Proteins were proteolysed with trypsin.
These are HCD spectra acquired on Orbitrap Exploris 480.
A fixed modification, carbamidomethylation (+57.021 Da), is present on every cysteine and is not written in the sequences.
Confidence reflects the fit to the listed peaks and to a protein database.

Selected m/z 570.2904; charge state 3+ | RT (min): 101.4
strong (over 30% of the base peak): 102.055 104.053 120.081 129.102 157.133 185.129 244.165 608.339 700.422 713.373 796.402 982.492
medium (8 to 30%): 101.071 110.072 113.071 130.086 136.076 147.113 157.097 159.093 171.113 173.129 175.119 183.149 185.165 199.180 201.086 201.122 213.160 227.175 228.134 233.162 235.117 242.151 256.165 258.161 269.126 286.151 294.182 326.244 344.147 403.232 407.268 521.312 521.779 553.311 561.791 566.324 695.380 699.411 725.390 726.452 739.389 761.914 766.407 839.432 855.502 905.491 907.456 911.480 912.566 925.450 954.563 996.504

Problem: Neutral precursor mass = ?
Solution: 1707.849 Da, from (m/z − 1.00728) × 3.

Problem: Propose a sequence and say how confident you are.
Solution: {"IALQGTEAEGMSNLFK": "99%"}

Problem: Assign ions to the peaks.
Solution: immonium Q at 101.071, immonium E at 102.055, immonium M at 104.053, immonium F at 120.081, y1-H2O at 129.102, y1-NH3 at 130.086, y1 at 147.113, a2 at 157.133, b2 at 185.129, y2 at 294.182, y3 at 407.268, y4 at 521.312, b6-H2O at 566.324, y5 at 608.339, b7-H2O at 695.380, b7 at 713.373, y6 at 739.389, b8-H2O at 766.407, y7 at 796.402, y8 at 925.450

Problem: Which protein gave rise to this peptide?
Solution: Large ribosomal subunit protein uL10 (rplJ, Q1MIF1, Rhizobium johnstonii), residues 60 to 75; number of other genes with the same peptide: 1.

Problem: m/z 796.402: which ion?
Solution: The signal at m/z 796.402 is annotated y7: the last 7 residues (GMSNLFK), charge 1+.

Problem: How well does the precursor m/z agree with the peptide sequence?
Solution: Theoretical m/z 570.2907; mass error -0.5 ppm.

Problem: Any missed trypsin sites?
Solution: No.